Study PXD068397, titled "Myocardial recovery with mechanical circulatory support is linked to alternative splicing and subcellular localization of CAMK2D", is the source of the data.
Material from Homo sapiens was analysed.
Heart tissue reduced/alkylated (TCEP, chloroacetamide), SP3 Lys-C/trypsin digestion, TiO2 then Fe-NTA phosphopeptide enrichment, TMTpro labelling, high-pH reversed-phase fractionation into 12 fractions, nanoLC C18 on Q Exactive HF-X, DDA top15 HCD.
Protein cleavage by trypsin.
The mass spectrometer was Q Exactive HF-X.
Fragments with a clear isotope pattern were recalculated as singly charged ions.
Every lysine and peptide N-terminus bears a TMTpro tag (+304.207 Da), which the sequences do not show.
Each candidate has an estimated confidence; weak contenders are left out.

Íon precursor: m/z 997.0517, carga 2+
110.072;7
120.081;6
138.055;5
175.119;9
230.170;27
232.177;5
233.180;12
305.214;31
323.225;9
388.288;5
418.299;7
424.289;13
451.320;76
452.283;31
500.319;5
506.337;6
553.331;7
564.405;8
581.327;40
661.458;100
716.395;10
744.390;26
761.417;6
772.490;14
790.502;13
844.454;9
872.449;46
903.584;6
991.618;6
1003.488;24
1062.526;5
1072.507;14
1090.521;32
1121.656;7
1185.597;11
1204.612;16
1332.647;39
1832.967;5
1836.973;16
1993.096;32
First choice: FEYQMSLEPIK, probability 99%
Modified residues: only the fixed ones | Intensity explained: 80% | Backbone bonds with an ion: 10 of 10 | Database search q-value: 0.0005
Assignments: 120.081 immonium F, 305.214 cleaved tag, 424.289 a1, 451.320 y1, 452.283 b1, 553.331 a2, 564.405 y2, 581.327 b2, 661.458 y3, 716.395 a3, 744.390 b3, 772.490 y4-18, 790.502 y4, 844.454 a4, 872.449 b4, 903.584 y5, 1003.488 b5, 1062.526 a6, 1072.507 b6-18, 1090.521 b6, 1121.656 y7, 1185.597 b7-18, 1332.647 b8, 1993.096 precursor